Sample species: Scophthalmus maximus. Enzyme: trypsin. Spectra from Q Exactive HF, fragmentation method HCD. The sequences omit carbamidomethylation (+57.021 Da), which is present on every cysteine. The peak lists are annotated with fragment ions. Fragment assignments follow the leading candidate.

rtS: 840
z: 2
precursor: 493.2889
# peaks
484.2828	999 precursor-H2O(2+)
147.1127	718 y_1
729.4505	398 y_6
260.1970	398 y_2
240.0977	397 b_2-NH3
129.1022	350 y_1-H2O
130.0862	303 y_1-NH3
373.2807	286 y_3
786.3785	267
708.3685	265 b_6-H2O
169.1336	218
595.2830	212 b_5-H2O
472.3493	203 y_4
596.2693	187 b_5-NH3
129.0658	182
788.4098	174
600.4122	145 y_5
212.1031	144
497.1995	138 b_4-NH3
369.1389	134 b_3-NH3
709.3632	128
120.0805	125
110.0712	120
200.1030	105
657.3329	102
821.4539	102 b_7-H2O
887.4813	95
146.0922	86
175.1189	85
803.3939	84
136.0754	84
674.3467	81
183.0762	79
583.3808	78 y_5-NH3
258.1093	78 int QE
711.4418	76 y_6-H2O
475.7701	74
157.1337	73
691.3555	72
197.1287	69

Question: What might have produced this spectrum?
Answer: QQEQVLLK
Estimated confidence: 99%

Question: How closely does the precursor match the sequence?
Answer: Theoretical m/z 493.2875; mass error +2.9 ppm.

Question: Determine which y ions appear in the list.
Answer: y1, y2, y3, y4, y5 and y6.

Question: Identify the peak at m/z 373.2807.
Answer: m/z: 373.2807 | Ion: y_3 | Description: the last 3 residues (LLK), charge 1+

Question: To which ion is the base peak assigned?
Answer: The signal at m/z 484.2828 corresponds to precursor-H2O(2+), namely the whole peptide after loss of water.